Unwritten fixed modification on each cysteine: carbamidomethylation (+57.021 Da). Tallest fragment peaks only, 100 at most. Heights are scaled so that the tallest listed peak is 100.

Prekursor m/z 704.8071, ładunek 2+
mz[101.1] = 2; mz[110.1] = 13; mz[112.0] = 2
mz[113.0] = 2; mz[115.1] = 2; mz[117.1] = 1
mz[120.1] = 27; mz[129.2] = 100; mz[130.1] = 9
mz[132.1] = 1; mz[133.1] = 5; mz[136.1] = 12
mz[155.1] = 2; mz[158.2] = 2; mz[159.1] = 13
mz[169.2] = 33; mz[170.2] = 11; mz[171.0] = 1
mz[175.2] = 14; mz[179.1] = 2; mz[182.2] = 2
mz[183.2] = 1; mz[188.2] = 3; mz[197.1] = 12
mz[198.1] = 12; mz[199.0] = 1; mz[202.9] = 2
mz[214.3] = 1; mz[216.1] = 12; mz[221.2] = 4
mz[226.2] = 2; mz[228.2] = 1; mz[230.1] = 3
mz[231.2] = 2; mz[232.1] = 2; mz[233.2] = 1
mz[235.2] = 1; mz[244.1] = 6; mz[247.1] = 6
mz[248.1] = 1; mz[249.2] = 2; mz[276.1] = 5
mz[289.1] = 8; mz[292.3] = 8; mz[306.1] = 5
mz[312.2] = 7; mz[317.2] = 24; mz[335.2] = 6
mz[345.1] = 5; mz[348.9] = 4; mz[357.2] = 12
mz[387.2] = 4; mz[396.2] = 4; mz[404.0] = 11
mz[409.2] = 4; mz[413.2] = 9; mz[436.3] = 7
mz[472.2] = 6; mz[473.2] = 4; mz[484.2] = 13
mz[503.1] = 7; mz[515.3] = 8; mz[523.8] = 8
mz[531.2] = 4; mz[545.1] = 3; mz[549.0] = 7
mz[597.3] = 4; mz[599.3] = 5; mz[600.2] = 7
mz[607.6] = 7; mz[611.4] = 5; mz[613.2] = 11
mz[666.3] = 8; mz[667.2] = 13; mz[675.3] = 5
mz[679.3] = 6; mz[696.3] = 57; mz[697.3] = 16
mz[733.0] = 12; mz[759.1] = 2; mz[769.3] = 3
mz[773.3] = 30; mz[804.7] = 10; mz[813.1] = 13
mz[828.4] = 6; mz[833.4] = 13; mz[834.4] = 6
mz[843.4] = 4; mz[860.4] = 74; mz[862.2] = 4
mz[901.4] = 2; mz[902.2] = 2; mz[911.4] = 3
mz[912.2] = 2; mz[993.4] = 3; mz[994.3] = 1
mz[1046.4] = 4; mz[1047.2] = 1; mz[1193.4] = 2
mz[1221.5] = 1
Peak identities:
y1: 175.2
y2: 312.2
y3: 413.2
y4: 484.2
y5: 613.2
y6: 773.3
y6^2: 387.2
y7: 860.4
y8: 1046.4
y8^2: 523.8
y9^2: 597.3
b2: 115.1
b3: 216.1
y3-NH3: 396.2
b4-H2O: 345.1
b5-H2O: 531.2
a4: 335.2
immonium H: 110.1
immonium F: 120.1
immonium W: 159.1
y8+i: 1047.2
Interpretation: GGTFWSCEATHR [99%]
Molecular formula: C60H85N19O19S
Theoretical neutral mass: 1407.5990 Da
Precursor mass error: +0.5 ppm
Explained intensity: 31%
Backbone bonds with an ion: 10 of 11
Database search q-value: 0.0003
Order not fixed by the main ion series: none

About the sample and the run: The proteins were cleaved with trypsin. Spectra were acquired on Orbitrap Fusion Lumos. The fragment scans are low resolution (about ±0.5 m/z).